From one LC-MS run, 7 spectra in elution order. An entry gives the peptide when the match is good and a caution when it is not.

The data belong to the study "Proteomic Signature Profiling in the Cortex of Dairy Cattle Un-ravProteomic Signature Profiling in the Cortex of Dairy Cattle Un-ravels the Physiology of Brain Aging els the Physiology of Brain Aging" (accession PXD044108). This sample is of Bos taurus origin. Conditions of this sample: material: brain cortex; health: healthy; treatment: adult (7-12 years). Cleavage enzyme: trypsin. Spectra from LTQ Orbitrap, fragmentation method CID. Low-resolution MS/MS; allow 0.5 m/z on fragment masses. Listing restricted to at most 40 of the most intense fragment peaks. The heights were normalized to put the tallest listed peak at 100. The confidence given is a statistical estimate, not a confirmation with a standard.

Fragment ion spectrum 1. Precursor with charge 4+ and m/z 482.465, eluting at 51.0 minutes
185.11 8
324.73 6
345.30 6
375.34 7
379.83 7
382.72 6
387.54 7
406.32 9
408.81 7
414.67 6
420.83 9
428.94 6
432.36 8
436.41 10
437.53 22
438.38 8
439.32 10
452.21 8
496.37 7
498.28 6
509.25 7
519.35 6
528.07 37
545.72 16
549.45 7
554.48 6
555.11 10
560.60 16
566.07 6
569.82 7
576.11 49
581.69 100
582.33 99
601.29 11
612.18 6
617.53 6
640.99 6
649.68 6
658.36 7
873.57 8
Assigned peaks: y6++ (324.73), y9++ (528.07), y10++ (601.29), y11++ (658.36), y11+++ (439.32), y15+++ (581.69), b2 (185.11), b5 (452.21), b6 (612.18), b8++ or y8-H2O++ (437.53)
Top candidate: SPPGLC[Carbamidomethyl]NM[Oxidation]YQDGHHAAR (prob. 0.90)
Molecular formula: C79H119N27O26S2; Monoisotopic mass: 1925.8261 Da; Order taken from the database: S1-P2, P3-L5, Y9-D11, G12-R17

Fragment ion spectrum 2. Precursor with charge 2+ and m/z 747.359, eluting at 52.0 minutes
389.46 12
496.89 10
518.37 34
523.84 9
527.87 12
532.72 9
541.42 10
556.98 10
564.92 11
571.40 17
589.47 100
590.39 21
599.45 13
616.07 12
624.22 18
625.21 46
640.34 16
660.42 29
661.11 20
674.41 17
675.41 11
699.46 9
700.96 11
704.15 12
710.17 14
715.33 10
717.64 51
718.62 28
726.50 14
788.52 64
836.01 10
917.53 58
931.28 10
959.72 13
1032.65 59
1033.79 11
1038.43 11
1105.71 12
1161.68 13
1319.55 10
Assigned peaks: y3 (389.46), y4 (518.37), y5 (589.47), y6 (717.64), y7 (788.52), y8 (917.53), y9 (1032.65), y10 (1161.68), y11++ (625.21), y13++ (704.15), b11 (1105.71), y5-H2O (571.40), y6-H2O (699.46), y12++ or b13++ (660.42), b13 or y12 (1319.55), y5 13C (590.39), y6 13C (718.62), y9 13C (1033.79)
Top candidate: SSASEDEAKAETIR (prob. 0.99)
Molecular formula: C59H100N18O27; Monoisotopic mass: 1492.7005 Da; Order taken from the database: S2-A3, T12-R14

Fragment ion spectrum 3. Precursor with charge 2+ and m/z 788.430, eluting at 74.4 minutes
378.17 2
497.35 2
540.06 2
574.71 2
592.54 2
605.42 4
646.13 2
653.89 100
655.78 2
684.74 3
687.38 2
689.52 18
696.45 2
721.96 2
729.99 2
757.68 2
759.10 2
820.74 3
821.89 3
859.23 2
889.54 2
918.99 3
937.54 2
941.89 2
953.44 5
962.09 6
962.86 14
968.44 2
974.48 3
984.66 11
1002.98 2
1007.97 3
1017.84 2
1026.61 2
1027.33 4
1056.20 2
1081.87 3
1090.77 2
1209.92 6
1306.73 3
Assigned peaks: y11 (984.66), y13 (1209.92), y13++ (605.42), y14 (1306.73), y14++ (653.89), b6 (592.54), b7 (689.52), b9 (889.54)
Top candidate: VVAPPQPEAAAAAAGQK (prob. 0.90)
Molecular formula: C69H114N20O22; Monoisotopic mass: 1574.8417 Da; Order taken from the database: V1-A3, P5-Q6, E8-A9, A10-K17

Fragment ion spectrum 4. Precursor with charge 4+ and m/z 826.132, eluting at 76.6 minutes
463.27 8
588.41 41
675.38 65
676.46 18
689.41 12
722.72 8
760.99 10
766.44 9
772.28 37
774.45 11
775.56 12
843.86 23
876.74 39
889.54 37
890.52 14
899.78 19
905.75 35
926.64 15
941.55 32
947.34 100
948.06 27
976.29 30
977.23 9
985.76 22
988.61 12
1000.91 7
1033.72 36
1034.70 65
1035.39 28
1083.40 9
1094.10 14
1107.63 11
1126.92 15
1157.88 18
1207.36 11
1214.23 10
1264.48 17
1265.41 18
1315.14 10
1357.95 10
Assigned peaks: y5 (588.41), y6 (675.38), y7 (774.45), y8 (889.54), y9 (988.61), y26+++ (947.34), y27+++ (985.76), y28+++ (1034.70), b4 (463.27), b21++ (1157.88), b21+++ (772.28), b22++ (1207.36), b23++ (1264.48), b24+++ (876.74), b25++ (1357.95), b25+++ (905.75), y18-H2O++ (948.06), b10-NH3 (1107.63), y6 13C (676.46), y8 13C (890.52)
Top candidate: AEFDPGQDTYQHPPKDSSGQQVDVSPTSQR (prob. 0.90)
Molecular formula: C139H209N41O53; Monoisotopic mass: 3300.4919 Da; Order taken from the database: A1-E2, P5-Q21, P26-R30

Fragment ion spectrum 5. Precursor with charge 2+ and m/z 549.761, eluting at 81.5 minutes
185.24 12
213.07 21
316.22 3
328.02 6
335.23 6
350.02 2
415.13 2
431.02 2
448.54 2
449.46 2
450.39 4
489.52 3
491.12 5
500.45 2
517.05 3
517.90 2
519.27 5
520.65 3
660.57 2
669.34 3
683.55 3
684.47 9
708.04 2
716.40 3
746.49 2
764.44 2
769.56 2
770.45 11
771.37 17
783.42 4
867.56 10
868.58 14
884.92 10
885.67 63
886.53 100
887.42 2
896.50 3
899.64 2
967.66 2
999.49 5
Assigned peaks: y8 (771.37), y9 (886.53), b2 (213.07), b3 (328.02), b9 (867.56), a2 (185.24), a10 (896.50), y9 13C (887.42)
Top candidate: LVDGGGHC[Carbamidomethyl]AGR (prob. 0.45)

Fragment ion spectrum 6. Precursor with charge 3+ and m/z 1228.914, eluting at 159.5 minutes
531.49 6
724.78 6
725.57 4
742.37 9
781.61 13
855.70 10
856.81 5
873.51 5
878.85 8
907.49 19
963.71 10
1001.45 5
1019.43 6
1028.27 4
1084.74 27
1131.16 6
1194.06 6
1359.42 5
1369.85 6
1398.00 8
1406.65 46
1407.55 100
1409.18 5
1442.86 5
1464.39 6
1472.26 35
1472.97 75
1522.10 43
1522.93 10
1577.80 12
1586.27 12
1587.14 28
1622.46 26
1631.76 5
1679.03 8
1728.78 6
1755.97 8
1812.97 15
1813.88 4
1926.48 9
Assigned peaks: y4 (531.49), y6 (781.61), y9 (1084.74), y12 (1369.85), y15++ (878.85), y16 (1812.97), y17++ (963.71), y24++ (1406.65), y25++ (1472.26), y26++ (1522.10), y27++ (1586.27), y29++ (1679.03), b9 (873.51), b15 (1631.76), y24-H2O++ (1398.00), b9-H2O (855.70), b9-H2O 13C (856.81), y16 13C (1813.88)
Top candidate: IGGTNAEVMPAQWEFQIGPC[Carbamidomethyl]EGIDMGDHLWVAR (prob. 0.90)
Molecular formula: C162H242N44O49S3; Monoisotopic mass: 3683.6959 Da; Order taken from the database: I1-T4, N5-A6, P10-F15, P19-E21, G22-D24, M25-D27, H28-L29, W30-R33

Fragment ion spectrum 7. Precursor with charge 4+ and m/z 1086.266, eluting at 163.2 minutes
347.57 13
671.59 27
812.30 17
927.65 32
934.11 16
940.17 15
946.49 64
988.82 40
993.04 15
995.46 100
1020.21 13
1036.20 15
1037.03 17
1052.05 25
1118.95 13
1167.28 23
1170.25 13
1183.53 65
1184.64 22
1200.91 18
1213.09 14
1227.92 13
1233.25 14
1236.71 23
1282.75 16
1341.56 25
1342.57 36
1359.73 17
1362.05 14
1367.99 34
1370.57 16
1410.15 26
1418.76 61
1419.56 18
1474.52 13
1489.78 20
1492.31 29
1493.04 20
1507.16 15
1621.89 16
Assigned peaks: y15 (1621.89), y17++ (927.65), y18++ (993.04), y21++ (1167.28), y25++ (1370.57), y26++ (1418.76), y26+++ (946.49), y27++ (1492.31), y27+++ (995.46), y29+++ (1052.05), y34+++ (1213.09), y38+++ (1367.99), b13 (1359.73), b18++ (940.17), b13-H2O (1341.56), b13-NH3 (1342.57), b14-NH3 (1489.78)
Top candidate: QIADFMASTSHAVFPTSSMNFSMMTPINDLHTADSLNLAK (prob. 0.90)
Molecular formula: C188H293N49O61S4; Monoisotopic mass: 4341.0214 Da; Order taken from the database: Q1-I2, A3-M6, A7-H11, A12-V13, T16-S18, N20-S22, M24-T25, P26-K40